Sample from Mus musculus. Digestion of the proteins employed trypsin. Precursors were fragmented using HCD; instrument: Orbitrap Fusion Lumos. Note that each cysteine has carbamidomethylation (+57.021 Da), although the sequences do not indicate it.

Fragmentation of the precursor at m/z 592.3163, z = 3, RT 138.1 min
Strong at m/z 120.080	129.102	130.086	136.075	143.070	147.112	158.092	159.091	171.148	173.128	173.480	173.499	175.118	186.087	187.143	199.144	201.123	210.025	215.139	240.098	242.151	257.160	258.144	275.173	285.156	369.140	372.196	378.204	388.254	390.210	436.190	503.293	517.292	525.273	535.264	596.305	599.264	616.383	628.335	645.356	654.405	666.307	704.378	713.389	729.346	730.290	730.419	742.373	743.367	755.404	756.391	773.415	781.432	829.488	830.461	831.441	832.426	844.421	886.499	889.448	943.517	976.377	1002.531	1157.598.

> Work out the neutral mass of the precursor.
With 1.00728 as the proton mass, (m/z − 1.00728) × 3 = 1773.927 Da.

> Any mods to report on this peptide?
No reportable modification.

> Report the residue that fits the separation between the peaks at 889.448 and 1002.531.
The match is leucine or isoleucine (L/I): gap 113.083, residue mass 113.084.

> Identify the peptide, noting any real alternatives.
NADKIAEFLQQELQK (0.99)

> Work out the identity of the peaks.
immonium F at 120.080 | y1-18 at 129.102 | y1-17 at 130.086 | y1 at 147.112 | a2 at 158.092 | b2 at 186.087 | y2-18 at 257.160 | y2-17 at 258.144 | y2 at 275.173 | y6-18^2 at 378.204 | y3 at 388.254 | y4 at 517.292 | b5-17 at 525.273 | b6-17 at 596.305 | y5-17 at 628.335 | y5 at 645.356 | b7 at 742.373 | y6-18 at 755.404 | y6-17 at 756.391 | y6 at 773.415 | y7 at 886.499 | b8 at 889.448 | b9 at 1002.531
Apparently also in the isolation window: TKGVDEVTIVNILTNR (3+, m/z 591.34): y1 at 175.118 | y3 at 390.210 | y4 at 503.293 | y6 at 730.419 | y7 at 829.488